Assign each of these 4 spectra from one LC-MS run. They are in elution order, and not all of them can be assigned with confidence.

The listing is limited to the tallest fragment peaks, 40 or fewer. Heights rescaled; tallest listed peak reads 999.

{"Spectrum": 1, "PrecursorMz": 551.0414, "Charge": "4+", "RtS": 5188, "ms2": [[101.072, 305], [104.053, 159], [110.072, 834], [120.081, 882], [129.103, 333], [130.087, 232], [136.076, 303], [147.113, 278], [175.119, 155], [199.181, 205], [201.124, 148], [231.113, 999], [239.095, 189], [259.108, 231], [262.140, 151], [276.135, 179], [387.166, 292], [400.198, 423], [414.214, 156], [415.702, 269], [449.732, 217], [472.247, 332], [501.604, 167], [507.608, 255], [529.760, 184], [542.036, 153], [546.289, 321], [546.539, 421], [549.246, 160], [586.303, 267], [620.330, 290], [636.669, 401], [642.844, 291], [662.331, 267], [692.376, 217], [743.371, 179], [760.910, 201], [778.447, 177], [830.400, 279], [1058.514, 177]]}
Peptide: QFQYLHVLLDLSSHEKDK via the M+1 peak (0.90)
Mods: none
Protein's organism: Homo sapiens
Matched peaks:
120.081 F immonium
110.072 H immonium
400.198 b6-H2O++
546.539 precursor-NH3++++
129.103 y1-H2O
472.247 y8++
546.289 precursor-H2O++++
101.072 a1
136.076 Y immonium
387.166 b3-NH3
642.844 y11++
620.330 b10-H2O++
830.400 y7
147.113 y1
415.702 y7++
586.303 y10++
662.331 b5-H2O
507.608 y13+++
130.087 y1-NH3
259.108 b2-NH3
692.376 y12++
449.732 b7-H2O++
760.910 y13++
529.760 y9++
743.371 y6
276.135 b2
1058.514 y9
549.246 b4-H2O
414.214 internal YLH
262.140 y2
201.124 internal LS

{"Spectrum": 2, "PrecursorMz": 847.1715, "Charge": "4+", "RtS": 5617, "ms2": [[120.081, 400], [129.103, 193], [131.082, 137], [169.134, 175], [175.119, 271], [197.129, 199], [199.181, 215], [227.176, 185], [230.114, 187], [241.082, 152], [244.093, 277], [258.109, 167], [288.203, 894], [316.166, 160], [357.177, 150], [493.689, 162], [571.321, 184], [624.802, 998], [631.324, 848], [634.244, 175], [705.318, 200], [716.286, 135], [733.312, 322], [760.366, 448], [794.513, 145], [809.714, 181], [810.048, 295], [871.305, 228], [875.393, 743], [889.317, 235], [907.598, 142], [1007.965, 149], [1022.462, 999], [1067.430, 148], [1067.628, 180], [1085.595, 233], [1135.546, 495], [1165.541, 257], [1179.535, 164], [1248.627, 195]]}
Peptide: QEGTDNEDPVVC[Carbamidomethyl]LDKKPVIIIFDEPMDIR (0.90)
Mods: carbamidomethylation on C12
Protein's organism: Homo sapiens
Matched peaks:
1022.462 y8
288.203 y2
631.324 y5
875.393 y7
1135.546 y9
760.366 y6
120.081 F immonium
244.093 internal NE
175.119 y1
889.317 b8
871.305 b8-H2O
199.181 internal II-CO
197.129 internal PV
1248.627 y10
230.114 a2
227.176 internal II
169.134 internal PV-CO
258.109 b2
316.166 y5++
241.082 b2-NH3
1067.430 b10-H2O

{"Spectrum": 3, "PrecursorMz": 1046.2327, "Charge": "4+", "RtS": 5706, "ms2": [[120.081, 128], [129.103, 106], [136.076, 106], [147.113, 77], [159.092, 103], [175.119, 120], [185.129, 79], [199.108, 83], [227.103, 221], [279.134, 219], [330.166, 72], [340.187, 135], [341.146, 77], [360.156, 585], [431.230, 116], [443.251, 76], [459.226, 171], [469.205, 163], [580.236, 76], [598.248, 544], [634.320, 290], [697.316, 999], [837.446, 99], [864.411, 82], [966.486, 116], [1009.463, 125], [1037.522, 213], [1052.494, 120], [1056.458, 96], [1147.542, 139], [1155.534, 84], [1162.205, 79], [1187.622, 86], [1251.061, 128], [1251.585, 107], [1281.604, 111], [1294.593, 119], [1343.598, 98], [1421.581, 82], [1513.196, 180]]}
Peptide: [Acetyl]-EGNQEVPFDVPELWYEDEKHSLNSSSASTTEPDFQK (0.60)
Matched peaks:
634.320 y5
1513.196 y26++
120.081 F immonium
1052.494 y9
129.103 y1-H2O
136.076 Y immonium
159.092 W immonium
1343.598 y23++
864.411 y7
147.113 y1

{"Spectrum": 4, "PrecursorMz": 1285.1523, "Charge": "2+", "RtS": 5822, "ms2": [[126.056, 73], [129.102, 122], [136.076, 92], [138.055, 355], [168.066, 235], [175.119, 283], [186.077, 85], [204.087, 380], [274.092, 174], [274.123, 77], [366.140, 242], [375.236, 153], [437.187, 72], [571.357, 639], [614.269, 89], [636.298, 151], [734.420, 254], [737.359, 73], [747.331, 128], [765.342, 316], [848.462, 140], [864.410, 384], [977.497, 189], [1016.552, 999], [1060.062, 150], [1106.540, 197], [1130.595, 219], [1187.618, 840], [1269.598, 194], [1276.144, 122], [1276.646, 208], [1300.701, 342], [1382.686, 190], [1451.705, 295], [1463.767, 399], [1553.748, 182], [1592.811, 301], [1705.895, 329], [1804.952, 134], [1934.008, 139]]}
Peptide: YTADGKEVLEYLGNPANYPVSIR (0.99)
Mods: none
Protein's organism: Homo sapiens
Matched peaks:
1016.552 y9
1187.618 y11
571.357 y5
1463.767 y13
864.410 b8
1300.701 y12
1705.895 y15
765.342 b7
1592.811 y14
175.119 y1
734.420 y6
1130.595 y10
1276.646 precursor-NH3++
1106.540 b10
1269.598 b11
1382.686 b12
977.497 b9
1553.748 b14
375.236 y3
636.298 b6
1060.062 y19++
848.462 y7
1934.008 y17
1804.952 y16
747.331 b7-H2O
1276.144 precursor-H2O++
136.076 Y immonium

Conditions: The sample analysed here came from Homo sapiens. Conditions of this sample: material: bladder tissue; method: LC-MS/MS, Q Exactive HF. Peptides were produced with trypsin as the protease. How were the ions fragmented? By HCD.